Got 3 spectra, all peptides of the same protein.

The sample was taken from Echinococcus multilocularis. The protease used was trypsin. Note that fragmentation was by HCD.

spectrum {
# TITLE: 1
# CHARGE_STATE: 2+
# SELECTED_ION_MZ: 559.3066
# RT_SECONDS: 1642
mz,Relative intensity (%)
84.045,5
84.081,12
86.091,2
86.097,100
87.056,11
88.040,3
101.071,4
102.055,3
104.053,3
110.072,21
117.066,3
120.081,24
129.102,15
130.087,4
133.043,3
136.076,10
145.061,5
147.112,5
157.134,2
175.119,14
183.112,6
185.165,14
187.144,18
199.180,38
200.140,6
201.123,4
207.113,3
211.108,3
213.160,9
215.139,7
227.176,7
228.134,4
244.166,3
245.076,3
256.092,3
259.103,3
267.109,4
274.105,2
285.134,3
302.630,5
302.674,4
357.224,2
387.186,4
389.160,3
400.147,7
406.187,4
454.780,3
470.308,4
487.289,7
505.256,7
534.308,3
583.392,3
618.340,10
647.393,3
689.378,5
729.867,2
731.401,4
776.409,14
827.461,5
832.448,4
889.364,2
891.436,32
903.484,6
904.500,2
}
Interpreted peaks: 175.119 -> y1 +R; 406.187 -> y3 +C(+57.02)A; 505.256 -> y4 +V; 618.340 -> y5 +L; 689.378 -> y6 +A; 776.409 -> y7 +S; 891.436 -> y8 +D; 227.176 -> b2 +LI; 389.160 -> y3-NH3; 199.180 -> a2; 185.165 -> internal-LV-CO; 213.160 -> internal-LV; 256.092 -> internal-DSA-H2O; 274.105 -> internal-DSA; 387.186 -> internal-IDSA; 86.097 -> Imm-L/I; 88.040 -> Imm-D; 133.043 -> Imm-C(cam)
Proposed sequence: LIDSALVC(+57.02)AR (prob. 0.99)

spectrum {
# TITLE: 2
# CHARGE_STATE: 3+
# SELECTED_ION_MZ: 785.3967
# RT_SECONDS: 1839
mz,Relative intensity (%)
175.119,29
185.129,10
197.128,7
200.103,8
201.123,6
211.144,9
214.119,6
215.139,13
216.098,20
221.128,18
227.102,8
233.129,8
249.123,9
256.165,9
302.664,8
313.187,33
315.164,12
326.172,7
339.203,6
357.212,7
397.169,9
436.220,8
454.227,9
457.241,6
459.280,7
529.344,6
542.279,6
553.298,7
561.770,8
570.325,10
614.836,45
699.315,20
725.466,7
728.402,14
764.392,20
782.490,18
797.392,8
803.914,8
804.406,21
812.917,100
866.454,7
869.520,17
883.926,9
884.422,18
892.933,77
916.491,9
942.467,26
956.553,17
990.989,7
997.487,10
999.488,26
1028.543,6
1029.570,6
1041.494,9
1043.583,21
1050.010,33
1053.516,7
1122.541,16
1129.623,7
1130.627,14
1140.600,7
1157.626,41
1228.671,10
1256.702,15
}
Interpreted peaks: 175.119 -> y1 +R; 459.280 -> y3 +QR; 1028.543 -> y8; 1228.671 -> y10 +LS; 614.836 -> y10²⁺; 764.392 -> y13²⁺ +PSD; 812.917 -> y14²⁺ +P; 892.933 -> y15²⁺ +C(+57.02); 942.467 -> y16²⁺ +V; 999.488 -> y17²⁺ +N; 1050.010 -> y18²⁺ +T; 256.165 -> b3 +AAI; 357.212 -> b4 +T; 570.325 -> b6 +NV; 797.392 -> y6-NH3; 803.914 -> y14-H2O²⁺; 804.406 -> y14-NH3²⁺; 883.926 -> y15-H2O²⁺; 884.422 -> y15-NH3²⁺; 1041.494 -> y18-NH3²⁺; 339.203 -> b4-H2O; 454.227 -> b5-NH3; 553.298 -> b6-NH3; 197.128 -> internal-IT-H2O; 201.123 -> internal-LS; 211.144 -> internal-LP; 214.119 -> internal-NV; 215.139 -> internal-IT; 216.098 -> internal-TN; 227.102 -> internal-PE; 315.164 -> internal-TNV; 397.169 -> internal-PPSD
Proposed sequence: AAITNVC(+57.02)PPSDLSTLPEEQRR (prob. 0.99)
Likely interfering peptide: IAQVNSSSGPVQLLR (2+, m/z 784.94): 185.129 -> b2; 313.187 -> b3; 529.344 -> y4; 725.466 -> y6; 782.490 -> y7; 869.520 -> y8; 956.553 -> y9; 1043.583 -> y10; 1157.626 -> y11; 1256.702 -> y12

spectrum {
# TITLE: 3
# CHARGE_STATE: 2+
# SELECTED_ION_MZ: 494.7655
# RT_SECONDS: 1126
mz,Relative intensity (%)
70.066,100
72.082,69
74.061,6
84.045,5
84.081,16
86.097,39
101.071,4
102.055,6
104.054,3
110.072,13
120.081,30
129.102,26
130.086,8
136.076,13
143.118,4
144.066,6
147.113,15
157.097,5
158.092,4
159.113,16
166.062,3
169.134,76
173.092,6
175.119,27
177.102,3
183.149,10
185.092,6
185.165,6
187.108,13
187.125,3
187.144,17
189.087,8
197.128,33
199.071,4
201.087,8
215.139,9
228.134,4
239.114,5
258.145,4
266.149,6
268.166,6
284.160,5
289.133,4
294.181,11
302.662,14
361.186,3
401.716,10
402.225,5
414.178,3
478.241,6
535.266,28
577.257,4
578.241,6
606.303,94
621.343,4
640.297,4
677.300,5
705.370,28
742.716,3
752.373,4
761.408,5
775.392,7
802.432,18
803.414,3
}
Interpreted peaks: 175.119 -> y1 +R; 478.241 -> y4 +TAM; 535.266 -> y5 +G; 606.303 -> y6 +A; 705.370 -> y7 +V; 802.432 -> y8 +P; 401.716 -> y8²⁺; 187.108 -> b2 +VS; 284.160 -> b3 +P; 158.092 -> y1-NH3; 289.133 -> y2-NH3; 266.149 -> b3-H2O; 159.113 -> a2; 157.097 -> internal-SP-CO; 169.134 -> internal-PV-CO; 173.092 -> internal-TA; 185.092 -> internal-SP; 197.128 -> internal-PV; 228.134 -> internal-VAG; 268.166 -> internal-PVA; 70.066 -> Imm-P; 72.082 -> Imm-V; 74.061 -> Imm-T; 104.054 -> Imm-M
Proposed sequence: VSPVAGTAMR (prob. 0.99)

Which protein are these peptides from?
Pre mRNA processing factor 39 (EmuJ_000379000, A0A068XWA5).

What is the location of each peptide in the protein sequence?
VSPVAGTAMR (194-203), LIDSALVCAR (409-418), AAITNVCPPSDLSTLPEEQRR (718-738).

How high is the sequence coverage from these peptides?
4%, that is 41 of 1024 residues.